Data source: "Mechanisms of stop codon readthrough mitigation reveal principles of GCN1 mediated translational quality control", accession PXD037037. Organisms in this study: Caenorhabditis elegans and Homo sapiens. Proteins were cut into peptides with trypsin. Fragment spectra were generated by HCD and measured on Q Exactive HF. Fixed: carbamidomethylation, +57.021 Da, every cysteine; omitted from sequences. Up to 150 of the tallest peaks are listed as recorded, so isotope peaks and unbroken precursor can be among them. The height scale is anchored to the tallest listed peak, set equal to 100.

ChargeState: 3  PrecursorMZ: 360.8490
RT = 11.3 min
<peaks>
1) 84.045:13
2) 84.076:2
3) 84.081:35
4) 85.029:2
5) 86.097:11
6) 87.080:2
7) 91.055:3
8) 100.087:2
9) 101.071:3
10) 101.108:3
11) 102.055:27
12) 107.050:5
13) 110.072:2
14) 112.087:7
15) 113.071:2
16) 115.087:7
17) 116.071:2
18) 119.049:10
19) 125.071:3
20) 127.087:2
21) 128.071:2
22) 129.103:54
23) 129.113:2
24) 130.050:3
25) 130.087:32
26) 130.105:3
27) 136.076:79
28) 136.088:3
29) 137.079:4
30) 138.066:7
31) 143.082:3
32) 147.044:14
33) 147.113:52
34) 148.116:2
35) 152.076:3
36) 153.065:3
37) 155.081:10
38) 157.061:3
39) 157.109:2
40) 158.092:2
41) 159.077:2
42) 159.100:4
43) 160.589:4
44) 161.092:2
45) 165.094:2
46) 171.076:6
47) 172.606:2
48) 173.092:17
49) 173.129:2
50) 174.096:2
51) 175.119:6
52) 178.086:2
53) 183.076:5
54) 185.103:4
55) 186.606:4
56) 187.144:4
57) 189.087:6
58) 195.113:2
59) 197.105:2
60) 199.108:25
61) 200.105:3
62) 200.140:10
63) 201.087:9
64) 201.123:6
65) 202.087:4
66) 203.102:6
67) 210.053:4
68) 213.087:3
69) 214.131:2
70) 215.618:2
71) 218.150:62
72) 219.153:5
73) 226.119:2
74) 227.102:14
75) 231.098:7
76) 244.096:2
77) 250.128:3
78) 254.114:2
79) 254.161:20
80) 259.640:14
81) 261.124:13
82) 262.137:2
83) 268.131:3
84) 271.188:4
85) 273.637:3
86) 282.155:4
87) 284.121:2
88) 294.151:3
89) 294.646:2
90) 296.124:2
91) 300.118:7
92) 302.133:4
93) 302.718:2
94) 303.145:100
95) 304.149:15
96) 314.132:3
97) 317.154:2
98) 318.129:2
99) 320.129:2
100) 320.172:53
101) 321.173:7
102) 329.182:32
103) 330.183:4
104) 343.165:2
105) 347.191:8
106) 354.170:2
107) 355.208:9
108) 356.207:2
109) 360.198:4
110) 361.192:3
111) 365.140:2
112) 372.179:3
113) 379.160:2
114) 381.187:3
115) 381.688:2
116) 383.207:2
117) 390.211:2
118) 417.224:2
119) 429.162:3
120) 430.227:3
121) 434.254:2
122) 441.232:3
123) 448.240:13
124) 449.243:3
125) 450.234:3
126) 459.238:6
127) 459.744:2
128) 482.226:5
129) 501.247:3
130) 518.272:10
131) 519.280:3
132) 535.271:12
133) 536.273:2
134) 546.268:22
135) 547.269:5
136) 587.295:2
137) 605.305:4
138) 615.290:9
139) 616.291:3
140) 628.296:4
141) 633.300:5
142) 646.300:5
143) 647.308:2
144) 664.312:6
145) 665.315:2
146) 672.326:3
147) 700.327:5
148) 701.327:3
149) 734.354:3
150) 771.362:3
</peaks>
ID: YRPESTEAK [firm, 99%]
Modifications: none
Error: +0.4 ppm
Intensity explained: 76%
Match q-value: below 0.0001
Identified fragments: 84.05 imm E-H2O | 84.08 imm K-NH3 | 101.11 imm K | 102.06 imm E | 112.09 imm R-NH3 | 129.10 y1-H2O | 129.11 imm R | 130.09 y1-NH3 | 136.08 imm Y | 137.08 imm Y iso1 | 147.11 y1 | 148.12 y1 iso1 | 152.08 b2-NH3^2 | 160.59 b2^2 | 161.09 internal-ST-CO | 165.09 y3-H2O^2 | 171.08 internal-ST-H2O | 173.09 internal-EA-CO | 174.10 internal-EA-CO iso1 | 183.08 internal-EA-H2O | 189.09 internal-ST | 199.11 internal-PE-CO | 200.14 y2-H2O | 201.09 internal-EA | 201.12 y2-NH3 | 203.10 internal-TE-CO | 213.09 internal-TE-H2O | 215.62 y4-H2O^2 | 218.15 y2 | 219.15 y2 iso1 | 227.10 internal-PE | 231.10 internal-TE | 254.16 internal-RP | 273.64 b4^2 | 284.12 internal-TEA-H2O | 296.12 internal-PES-H2O | 300.12 internal-EST-H2O | 302.13 internal-TEA | 303.15 b2-NH3 | 304.15 b2-NH3 iso1 | 314.13 internal-PES | 317.15 b5^2 | 318.13 internal-EST | 320.17 b2 | 321.17 b2 iso1 | 329.18 y3-H2O | 330.18 y3-H2O iso1 | 347.19 y3 | 372.18 y7-H2O^2 | 381.19 y7^2 | 381.69 y7^2 iso1 | 383.21 internal-RPE | 417.22 b3 | 430.23 y4-H2O | 448.24 y4 | 449.24 y4 iso1 | 450.23 y8-H2O^2 | 459.24 y8^2 | 459.74 y8^2 iso1 | 518.27 a4 | 519.28 a4 iso1 | 535.27 y5 | 536.27 y5 iso1 | 546.27 b4 | 547.27 b4 iso1 | 605.31 a5 | 615.29 b5-H2O | 616.29 b5-H2O iso1 | 633.30 b5 | 646.30 y6-H2O | 647.31 y6-H2O iso1 | 664.31 y6 | 665.32 y6 iso1